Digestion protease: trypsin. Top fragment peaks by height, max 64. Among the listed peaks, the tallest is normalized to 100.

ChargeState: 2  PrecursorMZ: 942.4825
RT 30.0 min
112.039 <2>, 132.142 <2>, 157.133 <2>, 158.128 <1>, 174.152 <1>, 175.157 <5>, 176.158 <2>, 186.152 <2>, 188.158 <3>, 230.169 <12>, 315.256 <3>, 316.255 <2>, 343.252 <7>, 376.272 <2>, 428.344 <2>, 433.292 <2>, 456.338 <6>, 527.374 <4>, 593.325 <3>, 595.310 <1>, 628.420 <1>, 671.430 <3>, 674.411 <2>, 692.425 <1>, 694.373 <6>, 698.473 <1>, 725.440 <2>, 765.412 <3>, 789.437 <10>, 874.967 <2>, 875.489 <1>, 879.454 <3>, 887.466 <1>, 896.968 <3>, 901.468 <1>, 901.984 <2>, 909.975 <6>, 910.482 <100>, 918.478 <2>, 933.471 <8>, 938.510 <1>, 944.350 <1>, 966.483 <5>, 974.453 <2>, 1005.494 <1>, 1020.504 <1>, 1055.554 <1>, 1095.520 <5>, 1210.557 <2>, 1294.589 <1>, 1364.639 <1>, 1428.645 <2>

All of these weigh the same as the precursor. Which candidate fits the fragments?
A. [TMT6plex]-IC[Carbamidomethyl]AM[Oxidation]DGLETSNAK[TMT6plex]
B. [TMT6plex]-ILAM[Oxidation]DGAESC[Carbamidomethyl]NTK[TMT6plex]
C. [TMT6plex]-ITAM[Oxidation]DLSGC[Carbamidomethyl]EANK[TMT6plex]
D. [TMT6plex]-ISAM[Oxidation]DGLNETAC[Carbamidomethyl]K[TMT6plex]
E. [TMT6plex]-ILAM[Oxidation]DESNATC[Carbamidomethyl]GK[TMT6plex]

Option E, [TMT6plex]-ILAM[Oxidation]DESNATC[Carbamidomethyl]GK[TMT6plex]. Totals of matched b and y ions: 2 for A, 9 for B, 2 for C, 2 for D and 17 for E.

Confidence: 99%
Identified fragments:
tag ion 230.169
a1 315.256
b1 343.252
y1 376.272
a2 428.344
y2 433.292
b2 456.338
b3 527.374
y3 593.325
b4 674.411
y4 694.373
b5-CH4SO 725.440
y5 765.412
b5 789.437
y6 879.454
prec-CH4SO++ 910.482
b6 918.478
prec-H2O++ 933.471
y7 966.483
b7 1005.494
b8-CH4SO 1055.554
y8 1095.520
y9 1210.557
y11 1428.645